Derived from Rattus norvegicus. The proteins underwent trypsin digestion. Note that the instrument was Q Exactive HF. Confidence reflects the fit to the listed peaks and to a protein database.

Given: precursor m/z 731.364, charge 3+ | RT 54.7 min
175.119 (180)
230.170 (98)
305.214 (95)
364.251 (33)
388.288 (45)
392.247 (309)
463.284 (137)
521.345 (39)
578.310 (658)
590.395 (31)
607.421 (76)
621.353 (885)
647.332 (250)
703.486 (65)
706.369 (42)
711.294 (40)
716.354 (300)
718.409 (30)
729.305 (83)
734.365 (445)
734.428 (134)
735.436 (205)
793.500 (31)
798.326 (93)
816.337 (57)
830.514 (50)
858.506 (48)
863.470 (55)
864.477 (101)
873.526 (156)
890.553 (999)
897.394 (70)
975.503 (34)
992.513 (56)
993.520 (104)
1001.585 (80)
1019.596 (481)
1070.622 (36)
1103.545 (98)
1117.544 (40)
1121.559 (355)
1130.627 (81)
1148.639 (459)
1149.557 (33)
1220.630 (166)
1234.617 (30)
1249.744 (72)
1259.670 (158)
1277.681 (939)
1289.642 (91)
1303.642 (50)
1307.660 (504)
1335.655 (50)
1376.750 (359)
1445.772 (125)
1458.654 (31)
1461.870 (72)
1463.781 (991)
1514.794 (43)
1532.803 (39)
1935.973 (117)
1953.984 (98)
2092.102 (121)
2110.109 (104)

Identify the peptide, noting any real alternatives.
* [+304.2071]-SADC[+47.9847]SVEEEPWK[+304.2071]R 0.90

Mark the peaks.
{"890.553": "y4", "1463.781": "y9", "1277.681": "y7", "578.310": "b3", "1019.596": "y5", "1148.639": "y6", "1376.750": "y8", "392.247": "b1", "175.119": "y1", "1259.670": "y7-18", "873.526": "y4-17", "463.284": "b2", "1445.772": "y9-18", "305.214": "cleaved tag", "798.326": "b5-18", "729.305": "b4", "1130.627": "y6-18", "1001.585": "y5-18", "607.421": "y2", "897.394": "b6-18", "816.337": "b5", "711.294": "b4-18", "364.251": "a1", "793.500": "y3", "590.395": "y2-17"}

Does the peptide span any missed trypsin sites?
Yes; the enzyme missed 1, after K12.

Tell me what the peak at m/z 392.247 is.
The signal at m/z 392.247 is annotated b1: the first residue (S), charge 1+.

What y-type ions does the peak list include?
y1, y2, y3, y4, y5, y6, y7, y8 and y9.